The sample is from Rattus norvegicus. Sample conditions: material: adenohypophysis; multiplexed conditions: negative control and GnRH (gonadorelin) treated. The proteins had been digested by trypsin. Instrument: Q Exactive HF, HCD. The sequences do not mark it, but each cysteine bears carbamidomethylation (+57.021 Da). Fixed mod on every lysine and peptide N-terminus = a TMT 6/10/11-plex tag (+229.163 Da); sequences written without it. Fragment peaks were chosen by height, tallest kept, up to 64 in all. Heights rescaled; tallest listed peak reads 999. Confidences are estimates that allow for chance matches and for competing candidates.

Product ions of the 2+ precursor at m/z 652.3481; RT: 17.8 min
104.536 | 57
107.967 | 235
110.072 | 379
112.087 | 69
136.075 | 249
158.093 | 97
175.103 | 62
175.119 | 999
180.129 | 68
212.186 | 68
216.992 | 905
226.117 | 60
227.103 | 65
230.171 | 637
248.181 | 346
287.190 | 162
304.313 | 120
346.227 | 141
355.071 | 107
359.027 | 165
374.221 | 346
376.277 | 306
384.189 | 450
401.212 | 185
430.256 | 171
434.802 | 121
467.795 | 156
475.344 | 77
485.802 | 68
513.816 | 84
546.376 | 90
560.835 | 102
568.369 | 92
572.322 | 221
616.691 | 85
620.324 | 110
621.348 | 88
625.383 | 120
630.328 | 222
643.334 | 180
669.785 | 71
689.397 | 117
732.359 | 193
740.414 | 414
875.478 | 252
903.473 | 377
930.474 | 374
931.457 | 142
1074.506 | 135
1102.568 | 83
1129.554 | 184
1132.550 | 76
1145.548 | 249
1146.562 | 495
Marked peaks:
y1 +R	175.119
y3 +PE	401.212
y6 +PAY	732.359
y8 +PT	930.474
b1 +G	287.190
b2 +S	374.221
b4 +PT	572.322
b6 +PA	740.414
b7 +Y	903.473
b9 +PE	1129.554
y1-NH3	158.093
y3-NH3	384.189
a2	346.227
a7	875.478
parent-H2O^2+	643.334
imm(R-NH3)	112.087
imm(Y)	136.075
cleaved tag	230.171
Suggested sequence: GSPTPAYPER (99%)
Calculated monoisotopic mass: 1302.6771 Da; Explained intensity: 48%; Bond coverage: 6 of 9; Organism: Rattus norvegicus; Residues whose order the peaks leave open: P3-T4, P5-A6, P8-E9